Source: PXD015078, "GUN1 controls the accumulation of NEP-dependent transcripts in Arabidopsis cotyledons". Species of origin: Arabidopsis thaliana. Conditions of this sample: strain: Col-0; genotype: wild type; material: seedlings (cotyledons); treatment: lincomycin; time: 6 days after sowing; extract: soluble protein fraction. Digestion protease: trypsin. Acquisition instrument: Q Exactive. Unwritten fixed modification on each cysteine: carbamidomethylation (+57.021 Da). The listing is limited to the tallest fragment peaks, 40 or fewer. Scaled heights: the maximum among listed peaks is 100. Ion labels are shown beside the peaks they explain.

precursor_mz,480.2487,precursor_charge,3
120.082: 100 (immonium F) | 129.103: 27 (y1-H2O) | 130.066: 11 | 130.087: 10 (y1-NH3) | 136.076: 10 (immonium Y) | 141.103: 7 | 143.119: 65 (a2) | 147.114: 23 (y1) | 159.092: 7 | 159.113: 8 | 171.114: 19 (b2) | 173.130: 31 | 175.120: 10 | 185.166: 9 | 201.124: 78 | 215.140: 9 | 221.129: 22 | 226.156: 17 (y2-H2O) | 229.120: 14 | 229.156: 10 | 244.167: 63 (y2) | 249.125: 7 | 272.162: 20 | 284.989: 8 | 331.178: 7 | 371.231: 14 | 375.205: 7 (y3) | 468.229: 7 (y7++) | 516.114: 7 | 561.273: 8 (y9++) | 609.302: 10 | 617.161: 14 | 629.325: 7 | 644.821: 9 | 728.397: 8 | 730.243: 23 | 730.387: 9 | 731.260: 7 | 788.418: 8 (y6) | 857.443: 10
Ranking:
1) GLFSVM[+15.9949]HYLMPK | secure, 99%
Chemical formula: C67H103N15O16S2; Calculated monoisotopic mass: 1437.7149 Da; Precursor error: +6.5 ppm; Neutral mass: 1437.724 Da; Order not fixed by the main ion series: G1-L2, S4-V5, H7-L9